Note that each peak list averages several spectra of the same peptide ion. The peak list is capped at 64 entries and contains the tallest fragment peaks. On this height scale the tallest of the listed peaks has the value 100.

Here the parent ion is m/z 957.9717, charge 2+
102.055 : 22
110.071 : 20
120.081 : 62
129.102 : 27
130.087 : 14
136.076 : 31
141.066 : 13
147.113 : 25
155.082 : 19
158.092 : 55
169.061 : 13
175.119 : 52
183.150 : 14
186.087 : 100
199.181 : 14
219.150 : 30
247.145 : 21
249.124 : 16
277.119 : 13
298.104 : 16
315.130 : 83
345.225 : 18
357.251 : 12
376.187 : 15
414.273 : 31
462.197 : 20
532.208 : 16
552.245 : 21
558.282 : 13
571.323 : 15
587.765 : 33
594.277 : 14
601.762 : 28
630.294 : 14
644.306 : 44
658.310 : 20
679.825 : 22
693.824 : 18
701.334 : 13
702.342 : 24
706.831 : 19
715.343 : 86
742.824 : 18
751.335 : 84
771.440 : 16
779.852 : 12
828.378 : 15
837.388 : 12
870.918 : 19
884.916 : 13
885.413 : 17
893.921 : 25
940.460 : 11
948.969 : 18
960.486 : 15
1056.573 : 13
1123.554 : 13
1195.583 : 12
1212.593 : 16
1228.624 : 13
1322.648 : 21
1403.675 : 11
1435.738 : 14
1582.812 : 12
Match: NAEFLQAYGVAIADGPLK and a potassium ion in place of a proton (+37.956 Da), position not fixed by the fragments - 90%
From protein: Thiol peroxidase (tpx, P0A862) | Protein positions: 111-128
Ions assigned: 102.055 imm(E) | 120.081 imm(F) | 129.102 y1-H2O | 130.087 y1-NH3 | 136.076 imm(Y) | 147.113 y1 | 158.092 a2 | 169.061 b2-NH3 | 186.087 b2 | 298.104 b3-NH3 | 315.130 b3 | 357.251 y3 | 414.273 y4 | 462.197 b4 | 948.969 precursor-H2O++ | 960.486 y10-H2O | 1123.554 y11-H2O | 1195.583 y12-NH3 | 1212.593 y12 | 1322.648 y13-H2O | 1435.738 y14-H2O | 1582.812 y15-H2O

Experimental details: organism=Escherichia coli. The spectra were recorded with HCD fragmentation.